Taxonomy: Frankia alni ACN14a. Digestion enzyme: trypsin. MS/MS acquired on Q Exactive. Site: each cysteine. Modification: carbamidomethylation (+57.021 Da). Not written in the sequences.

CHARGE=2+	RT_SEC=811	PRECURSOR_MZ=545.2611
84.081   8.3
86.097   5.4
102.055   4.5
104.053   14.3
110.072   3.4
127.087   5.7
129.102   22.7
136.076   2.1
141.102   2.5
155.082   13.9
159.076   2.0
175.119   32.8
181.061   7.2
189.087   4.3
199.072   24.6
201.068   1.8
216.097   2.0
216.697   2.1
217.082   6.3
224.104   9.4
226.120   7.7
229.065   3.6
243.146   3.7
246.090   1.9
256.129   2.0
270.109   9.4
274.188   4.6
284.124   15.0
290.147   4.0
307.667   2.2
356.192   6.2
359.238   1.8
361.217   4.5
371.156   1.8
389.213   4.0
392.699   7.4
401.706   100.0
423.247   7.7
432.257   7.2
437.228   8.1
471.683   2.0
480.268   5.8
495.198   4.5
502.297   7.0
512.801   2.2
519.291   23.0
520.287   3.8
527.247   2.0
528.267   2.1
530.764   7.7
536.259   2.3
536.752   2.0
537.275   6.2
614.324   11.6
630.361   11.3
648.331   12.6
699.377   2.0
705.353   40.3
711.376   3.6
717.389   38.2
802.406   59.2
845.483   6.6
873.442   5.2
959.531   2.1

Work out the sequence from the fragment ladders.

In neutral form, the 2+ precursor at m/z 545.2611 has a mass of 1088.508 Da.

y ladder (C-terminus first), start = water + proton (19.018):
y1 175.119: +156.101 = R
y2 274.188: +99.069 = V
y3 361.217: +87.029 = S
y4 432.257: +71.040 = A
y5 519.291: +87.034 = S
y6 648.331: +129.040 = E
y7 705.353: +57.022 = G
y8 802.406: +97.053 = P
y9 873.442: +71.036 = A
Remaining mass between the last y ion and MH+: 216.07 = a gap (could be D + T, or E + S, in either order)

Combined: [216.07]APGESASVR. These steps give only the mass of each gap.

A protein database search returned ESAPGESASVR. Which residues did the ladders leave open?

ES weighs 216.075, for the gap of 216.07.
Calculated mass 1088.510 Da; observed 1088.508 Da.

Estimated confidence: very strong, 99%
Fragment assignments:
401.706,y8++
802.406,y8
705.353,y7
175.119,y1
199.072,b2-H2O
519.291,y5
284.124,internal-PGE
155.082,internal-PG
648.331,y6
270.109,b3-H2O
437.228,y9++
226.120,internal-APG
392.699,y8-H2O++
432.257,y4
217.082,b2
127.087,internal-PG-CO
873.442,y9
274.188,y2
102.055,a1
361.217,y3
189.087,a2
536.259,parent-H2O++
536.752,parent-NH3++
159.076,internal-SA
256.129,internal-SAP
371.156,internal-PGES
Further peaks fit a co-eluting peptide: MNKSQLVDR, charge 2, m/z 545.79; its peaks: b2 246.090, y2 290.147, y3 389.213, y4 502.297, y5 630.361, y6 717.389, y7 845.483, y8 959.531